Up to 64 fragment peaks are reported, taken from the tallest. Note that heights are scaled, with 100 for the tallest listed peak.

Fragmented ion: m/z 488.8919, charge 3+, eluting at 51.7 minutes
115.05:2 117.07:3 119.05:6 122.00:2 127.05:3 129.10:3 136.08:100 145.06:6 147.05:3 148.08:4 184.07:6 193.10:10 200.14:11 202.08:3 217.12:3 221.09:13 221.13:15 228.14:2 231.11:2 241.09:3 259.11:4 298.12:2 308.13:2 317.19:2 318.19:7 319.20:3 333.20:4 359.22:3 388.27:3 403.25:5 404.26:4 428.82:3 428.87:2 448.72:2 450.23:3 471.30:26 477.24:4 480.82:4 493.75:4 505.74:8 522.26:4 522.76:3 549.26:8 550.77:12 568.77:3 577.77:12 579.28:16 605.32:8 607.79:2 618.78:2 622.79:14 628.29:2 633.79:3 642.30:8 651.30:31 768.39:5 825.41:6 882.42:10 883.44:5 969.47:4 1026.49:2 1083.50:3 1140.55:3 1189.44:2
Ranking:
1. YGSGGGSGGYGSRRF (99%)
Modifications: none
Chemical formula: C62H89N21O21
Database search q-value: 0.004
From protein: Heterogeneous nuclear ribonucleoprotein A3 (HNRNPA3, P51991)
Residues: 364-378
Organism: Homo sapiens
Assigned peaks: 136.08 imm Y, 651.30 y14++, 579.28 y12++, 622.79 y13++, 221.09 b2+, 550.77 y11++, 882.42 y8-NH3+, 193.10 a2+, 642.30 y14-H2O++, 605.32 y5-NH3+, 825.41 y7-NH3+, 184.07 GSG-H2O internal, 145.06 GS internal, 768.39 y6-NH3+, 493.75 y9++, 148.08 y1-H2O+, 969.47 y9-NH3+, 522.26 y10++, 259.11 GSGG internal, 202.08 GSG internal, 450.23 y8++, 127.05 GS-H2O internal, 117.07 GS-CO internal, 1083.50 y11-NH3+, 1026.49 y10-NH3+, 115.05 GG internal, 308.13 b3+

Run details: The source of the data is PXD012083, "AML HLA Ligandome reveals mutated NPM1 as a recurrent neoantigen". Organism: Homo sapiens. Experimental condition: material: peripheral blood mononuclear cells; clinical group: acute myeloid leukemia; extract: HLA-bound peptides (immunoprecipitation). Proteolytic digestion was not part of the sample preparation. Fragmentation | HCD.